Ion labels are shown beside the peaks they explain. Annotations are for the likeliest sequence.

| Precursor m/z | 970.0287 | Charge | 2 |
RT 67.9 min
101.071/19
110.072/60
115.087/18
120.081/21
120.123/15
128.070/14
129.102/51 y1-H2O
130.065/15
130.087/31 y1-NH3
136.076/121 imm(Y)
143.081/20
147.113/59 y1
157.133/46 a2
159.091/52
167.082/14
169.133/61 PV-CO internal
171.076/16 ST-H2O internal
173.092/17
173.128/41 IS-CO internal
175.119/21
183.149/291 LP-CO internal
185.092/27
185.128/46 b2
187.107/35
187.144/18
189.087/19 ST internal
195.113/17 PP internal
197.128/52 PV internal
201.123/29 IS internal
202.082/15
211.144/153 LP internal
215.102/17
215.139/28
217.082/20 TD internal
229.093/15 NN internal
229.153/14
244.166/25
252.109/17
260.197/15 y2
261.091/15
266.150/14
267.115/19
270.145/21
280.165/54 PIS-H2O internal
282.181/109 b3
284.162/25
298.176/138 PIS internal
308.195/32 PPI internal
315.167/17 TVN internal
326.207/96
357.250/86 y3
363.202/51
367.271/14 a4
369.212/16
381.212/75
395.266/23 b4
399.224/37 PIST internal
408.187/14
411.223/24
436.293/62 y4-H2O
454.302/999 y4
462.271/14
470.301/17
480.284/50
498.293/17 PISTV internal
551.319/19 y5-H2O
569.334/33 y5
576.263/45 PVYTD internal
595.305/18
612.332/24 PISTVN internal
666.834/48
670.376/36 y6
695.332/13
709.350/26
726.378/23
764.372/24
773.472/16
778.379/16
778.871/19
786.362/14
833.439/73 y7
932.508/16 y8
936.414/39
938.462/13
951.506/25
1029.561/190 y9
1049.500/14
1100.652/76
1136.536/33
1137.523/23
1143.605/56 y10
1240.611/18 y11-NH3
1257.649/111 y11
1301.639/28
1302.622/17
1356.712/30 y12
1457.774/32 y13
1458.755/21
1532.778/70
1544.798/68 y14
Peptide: ALPISTVNNPVYTDPPIK
Reliability: 99%
Calculated monoisotopic mass: 1938.0462 Da
Precursor mass error: -1.7 ppm
Explained intensity: 69%
Protein match: Peptidyl-prolyl cis-trans isomerase (Dmel\CG11858, Q9VBU4)
Residues: 99-116
Precursor neutral mass: 1938.043 Da
Specificity: one end was not made by the enzyme
Order not shown by the fragments: A1-L2

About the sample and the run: The biological source of the sample is Drosophila melanogaster. Peptides were generated by digestion with trypsin. Note that the data were acquired on Q Exactive with HCD fragmentation.